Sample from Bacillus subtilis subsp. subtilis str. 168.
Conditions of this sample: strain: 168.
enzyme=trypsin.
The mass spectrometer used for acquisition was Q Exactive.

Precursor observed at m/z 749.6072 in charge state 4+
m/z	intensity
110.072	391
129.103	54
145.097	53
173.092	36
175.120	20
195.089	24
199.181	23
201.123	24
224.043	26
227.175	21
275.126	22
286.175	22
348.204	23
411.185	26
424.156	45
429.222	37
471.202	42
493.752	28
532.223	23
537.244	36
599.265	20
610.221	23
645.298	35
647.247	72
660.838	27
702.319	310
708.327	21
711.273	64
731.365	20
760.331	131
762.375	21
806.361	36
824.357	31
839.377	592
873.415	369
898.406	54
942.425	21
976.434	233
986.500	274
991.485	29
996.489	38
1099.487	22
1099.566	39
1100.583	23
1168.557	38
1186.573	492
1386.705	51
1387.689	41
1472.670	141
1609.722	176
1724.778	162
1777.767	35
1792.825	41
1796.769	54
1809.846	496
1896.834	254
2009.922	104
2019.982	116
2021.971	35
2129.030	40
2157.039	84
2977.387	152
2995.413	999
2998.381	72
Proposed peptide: MREDDLLIITADHGNDPIHHGTDH(ox)TR
How sure: likely, 75%
Precursor neutral mass: 2994.400 Da
Peak identities: {"110.072": "imm H", "145.097": "internal TA-28", "173.092": "internal TA", "175.120": "y1", "195.089": "internal HG", "199.181": "internal LL-28", "227.175": "internal LL", "275.126": "internal HH", "286.175": "internal ITA", "348.204": "internal PIH", "411.185": "y7-18^2", "424.156": "internal DHGN", "429.222": "y3", "493.752": "b8^2", "532.223": "b4", "537.244": "y14^3", "599.265": "y16^3", "645.298": "y5", "647.247": "b5", "702.319": "y6", "708.327": "y12^2", "760.331": "b6", "762.375": "b13^2", "839.377": "y7", "873.415": "b7", "898.406": "y16^2", "976.434": "y8", "986.500": "b8", "1168.557": "y10-18", "1186.573": "y10", "1386.705": "b12", "1472.670": "y13", "1609.722": "y14", "1777.767": "y16-18", "1792.825": "b16-17", "1809.846": "b16", "1896.834": "y17", "2009.922": "y18", "2019.982": "b18", "2157.039": "b19", "2995.413": "parent"}